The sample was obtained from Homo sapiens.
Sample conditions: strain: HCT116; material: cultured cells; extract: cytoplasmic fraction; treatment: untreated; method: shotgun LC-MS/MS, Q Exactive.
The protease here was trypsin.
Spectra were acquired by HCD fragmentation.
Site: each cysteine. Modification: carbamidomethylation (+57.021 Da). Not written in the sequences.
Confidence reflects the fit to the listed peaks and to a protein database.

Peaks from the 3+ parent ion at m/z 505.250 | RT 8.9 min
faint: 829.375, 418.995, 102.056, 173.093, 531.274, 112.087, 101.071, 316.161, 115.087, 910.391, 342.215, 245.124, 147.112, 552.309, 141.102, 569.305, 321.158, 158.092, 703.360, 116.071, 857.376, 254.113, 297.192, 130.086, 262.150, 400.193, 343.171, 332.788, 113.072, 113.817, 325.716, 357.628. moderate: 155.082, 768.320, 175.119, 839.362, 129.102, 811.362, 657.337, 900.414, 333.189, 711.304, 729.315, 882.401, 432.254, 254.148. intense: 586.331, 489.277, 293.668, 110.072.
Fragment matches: 102.056 = a1; 112.087 = Imm-R-NH3; 155.082 = internal-PG; 158.092 = y1-NH3; 173.093 = a2; 175.119 = y1; 245.124 = y2-NH3; 254.113 = b3-H2O; 254.148 = internal-PGV; 262.150 = y2; 293.668 = y6++; 316.161 = y3-NH3; 333.189 = y3; 343.171 = internal-ADR; 400.193 = internal-RADG; 432.254 = y4; 489.277 = y5; 569.305 = y6-NH3; 586.331 = y6; 657.337 = y14++; 711.304 = b7-H2O; 729.315 = b7; 768.320 = b8-H2O; 829.375 = a9; 839.362 = b9-H2O; 857.376 = b9
Rank 1: EAADRADGAAPGVASR, very high
Modifications: none
Explained intensity: 69%
Bond coverage: 9 of 15
Organism: Homo sapiens
Precursor neutral mass: 1512.728 Da
Residues the ladder does not order: E1-A2, A3-D7, G8-A9